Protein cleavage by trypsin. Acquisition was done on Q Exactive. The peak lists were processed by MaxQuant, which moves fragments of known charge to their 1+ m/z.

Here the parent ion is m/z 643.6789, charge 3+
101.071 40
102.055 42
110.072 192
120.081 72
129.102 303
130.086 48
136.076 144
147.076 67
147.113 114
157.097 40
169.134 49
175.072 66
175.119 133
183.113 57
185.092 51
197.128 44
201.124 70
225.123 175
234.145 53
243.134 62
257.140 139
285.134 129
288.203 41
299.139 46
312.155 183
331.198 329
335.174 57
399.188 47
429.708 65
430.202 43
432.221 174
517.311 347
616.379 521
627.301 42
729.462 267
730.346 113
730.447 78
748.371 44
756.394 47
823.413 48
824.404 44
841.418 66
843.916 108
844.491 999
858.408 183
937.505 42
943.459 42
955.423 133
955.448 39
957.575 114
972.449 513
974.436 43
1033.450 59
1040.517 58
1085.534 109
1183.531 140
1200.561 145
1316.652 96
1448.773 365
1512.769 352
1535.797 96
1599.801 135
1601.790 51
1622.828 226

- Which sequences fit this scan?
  {"SSTRPSNQNIDIVTQLR": 0.99}

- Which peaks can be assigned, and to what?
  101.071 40 imm(Q)
102.055 42 n/a
110.072 192 n/a
120.081 72 n/a
129.102 303 n/a
130.086 48 n/a
136.076 144 n/a
147.076 67 a2
147.113 114 n/a
157.097 40 int. PS-28
169.134 49 n/a
175.072 66 b2
175.119 133 y1
183.113 57 int. VT-18
185.092 51 int. PS
197.128 44 n/a
201.124 70 int. VT
225.123 175 n/a
234.145 53 n/a
243.134 62 n/a
257.140 139 n/a
285.134 129 n/a
288.203 41 y2
299.139 46 n/a
312.155 183 n/a
331.198 329 n/a
335.174 57 n/a
399.188 47 n/a
429.708 65 b8^2+
430.202 43 n/a
432.221 174 b4
517.311 347 y4
616.379 521 y5
627.301 42 n/a
729.462 267 y6
730.346 113 b7
730.447 78 n/a
748.371 44 n/a
756.394 47 n/a
823.413 48 n/a
824.404 44 n/a
841.418 66 n/a
843.916 108 n/a
844.491 999 y7
858.408 183 b8
937.505 42 n/a
943.459 42 n/a
955.423 133 b9-17
955.448 39 n/a
957.575 114 y8
972.449 513 b9
974.436 43 n/a
1033.450 59 n/a
1040.517 58 n/a
1085.534 109 b10
1183.531 140 b11-17
1200.561 145 b11
1316.652 96 n/a
1448.773 365 n/a
1512.769 352 n/a
1535.797 96 n/a
1599.801 135 n/a
1601.790 51 n/a
1622.828 226 n/a

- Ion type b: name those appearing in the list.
  b2, b4, b7, b8, b9, b10 and b11.

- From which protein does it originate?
  Uncharacterized protein (Tb11.01.4850, Q382K9), residues 107 to 123.